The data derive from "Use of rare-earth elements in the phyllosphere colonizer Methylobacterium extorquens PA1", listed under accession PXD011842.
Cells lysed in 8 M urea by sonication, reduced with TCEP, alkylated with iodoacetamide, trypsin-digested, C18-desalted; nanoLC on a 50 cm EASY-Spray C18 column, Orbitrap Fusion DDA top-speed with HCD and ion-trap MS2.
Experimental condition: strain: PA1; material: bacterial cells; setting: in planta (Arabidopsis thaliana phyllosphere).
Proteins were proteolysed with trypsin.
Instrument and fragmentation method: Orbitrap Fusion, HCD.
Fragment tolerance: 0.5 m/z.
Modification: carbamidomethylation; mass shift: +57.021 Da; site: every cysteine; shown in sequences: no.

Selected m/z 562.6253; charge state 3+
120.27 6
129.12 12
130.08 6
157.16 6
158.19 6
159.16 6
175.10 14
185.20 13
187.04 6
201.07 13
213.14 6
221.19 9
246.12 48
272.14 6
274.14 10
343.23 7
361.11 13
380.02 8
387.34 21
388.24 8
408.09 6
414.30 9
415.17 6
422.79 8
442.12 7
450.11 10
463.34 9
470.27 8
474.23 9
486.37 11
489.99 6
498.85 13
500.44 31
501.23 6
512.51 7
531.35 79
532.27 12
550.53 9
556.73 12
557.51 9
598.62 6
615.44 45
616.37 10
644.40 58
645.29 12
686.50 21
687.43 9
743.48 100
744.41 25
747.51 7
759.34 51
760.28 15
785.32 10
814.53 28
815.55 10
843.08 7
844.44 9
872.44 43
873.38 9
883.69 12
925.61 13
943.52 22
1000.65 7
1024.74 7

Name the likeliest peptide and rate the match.
DARDWDLAGADLIVR (99%)

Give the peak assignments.
157.16 (y1-H2O) | 158.19 (y1-NH3) | 175.10 (y1) | 187.04 (b2) | 274.14 (y2) | 343.23 (b3) | 387.34 (y3) | 408.09 (y8++) | 463.34 (b8-H2O++) | 500.44 (y4) | 556.73 (prec-H2O+++) | 615.44 (y5) | 644.40 (b5) | 645.29 (b5 isotope) | 686.50 (y6) | 687.43 (y6 isotope) | 743.48 (y7) | 744.41 (y7 isotope) | 747.51 (b14-H2O++) | 759.34 (b6) | 760.28 (b6 isotope) | 814.53 (y8) | 815.55 (y8 isotope) | 872.44 (b7) | 873.38 (b7 isotope) | 943.52 (b8)

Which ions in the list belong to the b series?
b2, b3, b5, b6, b7 and b8.